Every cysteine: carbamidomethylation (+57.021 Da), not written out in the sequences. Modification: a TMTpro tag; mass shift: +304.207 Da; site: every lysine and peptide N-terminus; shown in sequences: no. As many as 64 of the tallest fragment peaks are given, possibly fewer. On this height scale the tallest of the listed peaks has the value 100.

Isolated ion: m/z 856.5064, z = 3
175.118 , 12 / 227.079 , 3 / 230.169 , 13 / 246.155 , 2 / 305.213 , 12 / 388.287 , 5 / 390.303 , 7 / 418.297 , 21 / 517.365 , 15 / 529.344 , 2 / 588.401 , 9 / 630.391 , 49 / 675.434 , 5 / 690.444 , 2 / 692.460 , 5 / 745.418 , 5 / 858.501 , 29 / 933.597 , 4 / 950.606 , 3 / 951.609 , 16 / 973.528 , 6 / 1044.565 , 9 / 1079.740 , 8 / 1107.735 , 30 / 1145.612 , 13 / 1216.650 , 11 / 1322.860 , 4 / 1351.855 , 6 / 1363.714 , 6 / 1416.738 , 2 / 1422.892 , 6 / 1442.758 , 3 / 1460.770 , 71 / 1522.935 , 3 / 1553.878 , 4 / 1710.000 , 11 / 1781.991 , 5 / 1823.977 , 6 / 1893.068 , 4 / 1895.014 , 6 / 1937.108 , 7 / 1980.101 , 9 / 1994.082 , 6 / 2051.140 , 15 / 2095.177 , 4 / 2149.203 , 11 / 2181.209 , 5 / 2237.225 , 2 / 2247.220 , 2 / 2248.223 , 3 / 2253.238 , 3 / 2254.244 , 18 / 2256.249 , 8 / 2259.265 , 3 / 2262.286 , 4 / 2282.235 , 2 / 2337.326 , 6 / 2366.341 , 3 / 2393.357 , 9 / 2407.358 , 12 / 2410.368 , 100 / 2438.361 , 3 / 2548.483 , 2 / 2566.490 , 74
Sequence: LVASKPFATADLDTGLIAR
ID confidence: high
Mods: only the fixed ones
Elemental formula: C104[13C]14H197N25[15N]4O33
Monoisotopic mass: 2566.4980 Da
Precursor mass error: -0.2 ppm
Share of listed intensity explained: 51%
Bonds covered: 16 of 18
Precursor neutral mass: 2566.497 Da
Fragment annotation:
| m/z | ion |
|---|---|
| 175.12 | y(1)+ +R |
| 246.16 | y(2)+ +A |
| 529.34 | y(5)+ +GLI |
| 630.39 | y(6)+ +T |
| 745.42 | y(7)+ +D |
| 858.50 | y(8)+ +L |
| 973.53 | y(9)+ +D |
| 1044.57 | y(10)+ +A |
| 1145.61 | y(11)+ +T |
| 1216.65 | y(12)+ +A |
| 1363.71 | y(13)+ +F |
| 1460.77 | y(14)+ +P |
| 1893.07 | y(15)+ +K |
| 1980.10 | y(16)+ +S |
| 2051.14 | y(17)+ +A |
| 418.30 | b(1)+ +L |
| 517.37 | b(2)+ +V |
| 588.40 | b(3)+ +A |
| 675.43 | b(4)+ +S |
| 1107.74 | b(5)+ +K |
| 1351.86 | b(7)+ +PF |
| 1422.89 | b(8)+ +A |
| 1710.00 | b(11)+ +TAD |
| 1442.76 | y(14)-H2O+ |
| 390.30 | a(1)+ |
| 1079.74 | a(5)+ |
| 690.44 | int. VASK |
| 305.21 | cleaved tag |

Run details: Peptides were generated by digestion with trypsin. What were the spectra measured on? Orbitrap Exploris 480. Note that fragments of known charge are reported as if singly charged.